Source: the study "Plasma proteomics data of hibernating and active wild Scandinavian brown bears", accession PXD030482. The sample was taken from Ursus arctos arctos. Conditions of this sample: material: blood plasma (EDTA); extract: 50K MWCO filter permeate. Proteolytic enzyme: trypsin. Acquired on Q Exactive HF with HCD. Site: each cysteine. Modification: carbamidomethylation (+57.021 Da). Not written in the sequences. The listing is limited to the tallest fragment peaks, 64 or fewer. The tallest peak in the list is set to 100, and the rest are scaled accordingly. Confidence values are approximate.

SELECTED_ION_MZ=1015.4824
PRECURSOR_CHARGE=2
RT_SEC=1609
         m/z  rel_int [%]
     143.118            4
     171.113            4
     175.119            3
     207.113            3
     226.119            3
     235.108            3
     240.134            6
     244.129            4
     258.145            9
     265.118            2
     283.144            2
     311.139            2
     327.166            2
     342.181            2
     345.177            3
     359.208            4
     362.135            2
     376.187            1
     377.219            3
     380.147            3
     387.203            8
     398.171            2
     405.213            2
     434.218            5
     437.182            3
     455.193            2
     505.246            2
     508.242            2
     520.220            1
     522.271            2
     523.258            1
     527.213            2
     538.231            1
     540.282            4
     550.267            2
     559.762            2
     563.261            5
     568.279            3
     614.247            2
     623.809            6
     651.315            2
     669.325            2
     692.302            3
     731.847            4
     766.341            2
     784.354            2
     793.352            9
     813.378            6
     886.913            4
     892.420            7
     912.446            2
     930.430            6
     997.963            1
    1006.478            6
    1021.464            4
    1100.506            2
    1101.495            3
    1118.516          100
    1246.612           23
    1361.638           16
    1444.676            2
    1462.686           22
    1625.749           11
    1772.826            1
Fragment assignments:
| m/z | ion |
|---|---|
| 175.119 | y1 |
| 434.218 | y3 |
| 563.261 | y4 |
| 692.302 | y5 |
| 793.352 | y6 |
| 892.420 | y7 |
| 1021.464 | y8 |
| 1118.516 | y9 |
| 559.762 | y9 2+ |
| 1246.612 | y10 |
| 623.809 | y10 2+ |
| 1361.638 | y11 |
| 1462.686 | y12 |
| 731.847 | y12 2+ |
| 1625.749 | y13 |
| 813.378 | y13 2+ |
| 1772.826 | y14 |
| 886.913 | y14 2+ |
| 930.430 | y15 2+ |
| 171.113 | b2 |
| 258.145 | b3 |
| 405.213 | b4 |
| 568.279 | b5 |
| 669.325 | b6 |
| 784.354 | b7 |
| 912.446 | b8 |
| 1100.506 | y9-H2O |
| 1101.495 | y9-NH3 |
| 1444.676 | y12-H2O |
| 240.134 | b3-H2O |
| 387.203 | b4-H2O |
| 550.267 | b5-H2O |
| 651.315 | b6-H2O |
| 766.341 | b7-H2O |
| 143.118 | a2 |
| 377.219 | a4 |
| 540.282 | a5 |
| 1006.478 | p-H2O 2+ |
| 207.113 | internal-SF-CO |
| 235.108 | internal-SF |
| 244.129 | internal-DK |
| 265.118 | internal-YT |
| 283.144 | internal-FY-CO |
| 311.139 | internal-FY |
| 327.166 | internal-TDK-H2O |
| 345.177 | internal-TDK |
| 362.135 | internal-YTD-H2O |
| 380.147 | internal-YTD |
| 398.171 | internal-SFY |
| 508.242 | internal-YTDK |
| 527.213 | internal-FYTD |
Candidates, best first:
- GLSFYTDKPEVTEEQMR (prob. 0.99)
PTMs: none; Share of listed intensity explained: 93%; Backbone bonds with an ion: 14 of 16; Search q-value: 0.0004; Neutral mass: 2028.950 Da